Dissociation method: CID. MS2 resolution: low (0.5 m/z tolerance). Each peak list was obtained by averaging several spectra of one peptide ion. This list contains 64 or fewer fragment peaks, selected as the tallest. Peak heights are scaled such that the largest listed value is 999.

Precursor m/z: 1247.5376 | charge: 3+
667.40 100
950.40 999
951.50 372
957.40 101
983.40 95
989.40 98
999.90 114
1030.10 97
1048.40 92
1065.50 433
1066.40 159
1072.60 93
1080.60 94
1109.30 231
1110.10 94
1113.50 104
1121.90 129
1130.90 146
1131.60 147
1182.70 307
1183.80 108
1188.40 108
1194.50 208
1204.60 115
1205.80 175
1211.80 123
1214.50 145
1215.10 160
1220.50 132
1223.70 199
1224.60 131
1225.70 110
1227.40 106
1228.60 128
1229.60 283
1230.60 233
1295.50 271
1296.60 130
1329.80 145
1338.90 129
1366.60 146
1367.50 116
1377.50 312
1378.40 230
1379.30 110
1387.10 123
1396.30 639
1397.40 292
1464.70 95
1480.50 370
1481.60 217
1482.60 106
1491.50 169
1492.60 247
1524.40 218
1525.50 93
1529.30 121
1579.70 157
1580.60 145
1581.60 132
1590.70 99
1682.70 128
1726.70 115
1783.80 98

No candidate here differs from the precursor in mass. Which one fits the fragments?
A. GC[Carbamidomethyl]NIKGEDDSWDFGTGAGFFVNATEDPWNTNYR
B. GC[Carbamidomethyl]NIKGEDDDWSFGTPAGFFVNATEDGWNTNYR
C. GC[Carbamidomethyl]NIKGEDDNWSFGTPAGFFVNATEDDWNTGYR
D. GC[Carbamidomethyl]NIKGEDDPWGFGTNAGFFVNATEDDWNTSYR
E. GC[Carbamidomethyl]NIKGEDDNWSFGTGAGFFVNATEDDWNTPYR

Option A.

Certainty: high, 99%
Matched peaks: y5 667.40 | y7 950.40 | y8 1065.50 | y9 1194.50 | y10 1295.50 | y11 1366.60 | y12 1480.50 | y13 1579.70 | y14 1726.70 | y18²⁺ 1030.10 | y19²⁺ 1080.60 | y20²⁺ 1109.30 | y21²⁺ 1182.70 | y26²⁺ 1491.50 | b9 989.40 | b12 1377.50 | b15 1682.70 | b21²⁺ 1130.90 | b23²⁺ 1223.70 | b26²⁺ 1396.30 | b32²⁺ 1783.80 | b20-H2O²⁺ 1072.60 | b21-H2O²⁺ 1121.90 | b23-H2O²⁺ 1214.50 | b26-H2O²⁺ 1387.10 | y8-NH3 or a10 1048.40 | y7 13C 951.50 | y8 13C 1066.40 | y10 13C 1296.60 | y11 13C 1367.50 | b12 13C 1378.40 | y12 13C 1481.60 | y13 13C 1580.60